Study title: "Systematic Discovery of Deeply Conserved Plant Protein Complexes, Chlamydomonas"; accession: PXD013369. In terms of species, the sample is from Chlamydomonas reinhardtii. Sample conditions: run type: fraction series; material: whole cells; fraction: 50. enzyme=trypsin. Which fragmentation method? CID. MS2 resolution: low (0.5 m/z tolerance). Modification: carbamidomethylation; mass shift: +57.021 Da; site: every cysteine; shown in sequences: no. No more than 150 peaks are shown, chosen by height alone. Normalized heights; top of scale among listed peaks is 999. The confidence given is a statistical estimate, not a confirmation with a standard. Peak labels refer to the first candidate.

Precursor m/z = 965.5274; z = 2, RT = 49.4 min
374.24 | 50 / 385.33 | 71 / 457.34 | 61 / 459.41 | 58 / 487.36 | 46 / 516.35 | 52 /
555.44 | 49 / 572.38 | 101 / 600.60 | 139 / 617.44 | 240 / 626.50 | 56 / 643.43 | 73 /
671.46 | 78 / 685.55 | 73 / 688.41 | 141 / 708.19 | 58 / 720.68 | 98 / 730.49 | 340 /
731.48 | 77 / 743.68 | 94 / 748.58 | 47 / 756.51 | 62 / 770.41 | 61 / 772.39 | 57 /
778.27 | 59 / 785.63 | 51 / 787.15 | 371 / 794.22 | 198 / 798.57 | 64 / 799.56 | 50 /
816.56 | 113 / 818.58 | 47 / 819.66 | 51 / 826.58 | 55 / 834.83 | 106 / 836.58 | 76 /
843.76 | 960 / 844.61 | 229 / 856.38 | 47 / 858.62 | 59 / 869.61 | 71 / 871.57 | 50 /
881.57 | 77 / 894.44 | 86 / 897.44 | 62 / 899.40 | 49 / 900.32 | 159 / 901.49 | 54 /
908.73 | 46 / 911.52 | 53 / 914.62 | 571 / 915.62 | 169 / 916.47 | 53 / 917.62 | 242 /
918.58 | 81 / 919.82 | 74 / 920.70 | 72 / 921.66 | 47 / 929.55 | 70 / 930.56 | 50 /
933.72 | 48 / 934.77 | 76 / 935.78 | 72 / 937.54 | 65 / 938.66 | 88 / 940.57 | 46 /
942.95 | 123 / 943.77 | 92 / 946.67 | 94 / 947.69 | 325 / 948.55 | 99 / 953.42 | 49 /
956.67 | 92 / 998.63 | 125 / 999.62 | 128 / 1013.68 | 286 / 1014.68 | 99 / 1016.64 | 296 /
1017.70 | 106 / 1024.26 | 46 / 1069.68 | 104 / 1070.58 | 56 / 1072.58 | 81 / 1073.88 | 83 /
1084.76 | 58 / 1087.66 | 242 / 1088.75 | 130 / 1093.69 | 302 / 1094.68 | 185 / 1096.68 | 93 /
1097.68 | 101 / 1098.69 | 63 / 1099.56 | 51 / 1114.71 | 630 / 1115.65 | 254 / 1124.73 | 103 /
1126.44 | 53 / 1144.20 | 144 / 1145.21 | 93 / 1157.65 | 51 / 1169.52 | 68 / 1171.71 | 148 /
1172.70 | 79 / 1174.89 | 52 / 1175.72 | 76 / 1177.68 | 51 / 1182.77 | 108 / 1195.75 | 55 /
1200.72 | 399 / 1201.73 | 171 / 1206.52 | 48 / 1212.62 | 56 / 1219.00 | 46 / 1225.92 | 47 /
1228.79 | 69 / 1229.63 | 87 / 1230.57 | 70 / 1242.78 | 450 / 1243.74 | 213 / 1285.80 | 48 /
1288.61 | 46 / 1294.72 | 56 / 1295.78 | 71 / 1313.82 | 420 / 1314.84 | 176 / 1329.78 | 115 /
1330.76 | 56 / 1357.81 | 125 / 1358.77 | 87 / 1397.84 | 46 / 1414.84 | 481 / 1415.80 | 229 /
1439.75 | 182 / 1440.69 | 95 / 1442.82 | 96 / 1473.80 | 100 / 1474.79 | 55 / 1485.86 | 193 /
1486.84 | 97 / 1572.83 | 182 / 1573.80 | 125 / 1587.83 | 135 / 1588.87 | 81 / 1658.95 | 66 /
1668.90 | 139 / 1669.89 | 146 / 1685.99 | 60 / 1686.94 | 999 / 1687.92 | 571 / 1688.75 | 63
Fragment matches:
457.34,y4
516.35,b5
555.44,b6-H2O
617.44,y5
688.41,b7
730.49,y6
731.48,y6 M+1
743.68,y14++
787.15,y15++
798.57,b8-H2O
816.56,b8
826.58,y7-NH3
843.76,y16++
900.32,y17++
914.62,y8
915.62,y8 M+1
917.62,b9
918.58,b9 M+1
956.67,precursor-H2O++
998.63,b10-H2O
999.62,b10-NH3
1013.68,y9
1014.68,y9 M+1
1016.64,b10
1017.70,b10 M+1
1069.68,b11-H2O
1087.66,b11
1088.75,b11 M+1
1096.68,y10-H2O
1097.68,y10-NH3
1098.69,y10-NH3 M+1
1114.71,y10
1115.65,y10 M+1
1182.77,b12-H2O
1200.72,b12
1201.73,b12 M+1
1242.78,y11
1243.74,y11 M+1
1285.80,a13
1295.78,b13-H2O
1313.82,b13
1314.84,b13 M+1
1357.81,y12
1358.77,y12 M+1
1397.84,y13-NH3
1414.84,y13
1415.80,y13 M+1
1473.80,b14
1474.79,b14 M+1
1485.86,y14
1486.84,y14 M+1
1572.83,y15
1573.80,y15 M+1
1587.83,b15
1588.87,b15 M+1
1658.95,a16
1668.90,b16-H2O
1685.99,y16
1686.94,b16
1687.92,b16 M+1
Peptide matches:
1) MLLSAGDKTVALLCNVPK 0.99
Formula: C84H148N22O25S2; Calculated mass: 1929.0427 Da; Precursor error: -1.3 ppm; Backbone bonds with an ion: 16 of 17; Protein: Uncharacterized protein (CHLRE_05g233050v5, A8JG73); Protein's organism: Chlamydomonas reinhardtii; Neutral mass: 1929.040 Da; Order not fixed by the main ion series: P17-K18